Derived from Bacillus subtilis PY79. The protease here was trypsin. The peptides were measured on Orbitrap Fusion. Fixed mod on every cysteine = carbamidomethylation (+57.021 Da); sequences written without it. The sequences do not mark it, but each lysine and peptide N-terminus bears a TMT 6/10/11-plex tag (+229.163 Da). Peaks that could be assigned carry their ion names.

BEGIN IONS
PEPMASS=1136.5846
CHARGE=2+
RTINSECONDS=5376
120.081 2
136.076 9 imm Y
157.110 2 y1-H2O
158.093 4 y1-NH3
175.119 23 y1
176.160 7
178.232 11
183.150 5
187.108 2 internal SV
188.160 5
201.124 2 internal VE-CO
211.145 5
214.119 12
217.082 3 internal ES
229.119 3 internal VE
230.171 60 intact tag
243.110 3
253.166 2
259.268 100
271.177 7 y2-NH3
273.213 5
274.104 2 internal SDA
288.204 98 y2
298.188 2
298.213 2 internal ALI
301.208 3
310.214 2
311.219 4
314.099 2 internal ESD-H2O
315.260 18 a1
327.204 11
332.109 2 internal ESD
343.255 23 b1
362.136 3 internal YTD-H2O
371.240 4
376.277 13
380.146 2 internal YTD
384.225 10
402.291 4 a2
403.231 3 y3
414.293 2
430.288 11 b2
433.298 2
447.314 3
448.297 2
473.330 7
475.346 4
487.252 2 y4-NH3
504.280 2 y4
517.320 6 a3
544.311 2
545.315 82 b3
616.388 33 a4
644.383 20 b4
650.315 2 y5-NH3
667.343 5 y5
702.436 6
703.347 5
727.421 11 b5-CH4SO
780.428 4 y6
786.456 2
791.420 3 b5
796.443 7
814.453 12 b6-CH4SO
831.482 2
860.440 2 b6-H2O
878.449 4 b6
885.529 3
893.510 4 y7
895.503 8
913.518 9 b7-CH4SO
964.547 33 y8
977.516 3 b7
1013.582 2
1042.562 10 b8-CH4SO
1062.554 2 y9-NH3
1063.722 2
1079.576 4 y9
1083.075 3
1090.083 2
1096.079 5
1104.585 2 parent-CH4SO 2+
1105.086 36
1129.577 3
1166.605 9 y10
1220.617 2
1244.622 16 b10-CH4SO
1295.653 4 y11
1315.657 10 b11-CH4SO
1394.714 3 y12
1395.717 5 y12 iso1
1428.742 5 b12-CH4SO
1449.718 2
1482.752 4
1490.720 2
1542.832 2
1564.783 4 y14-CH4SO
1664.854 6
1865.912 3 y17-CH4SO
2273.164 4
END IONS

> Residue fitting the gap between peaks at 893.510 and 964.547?
The separation is 71.037, consistent with alanine (A) at residue mass 71.037.

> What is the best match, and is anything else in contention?
LSDVM(+15.99)SVESDALIYTDIR, near certain, 99%

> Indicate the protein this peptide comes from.
4-hydroxy-tetrahydrodipicolinate reductase (dapB, A3F364), residues 46 to 63.

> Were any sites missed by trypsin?
Zero.

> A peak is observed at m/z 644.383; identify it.
The ion b4 accounts for m/z 644.383: the first 4 residues (LSDV), charge 1+.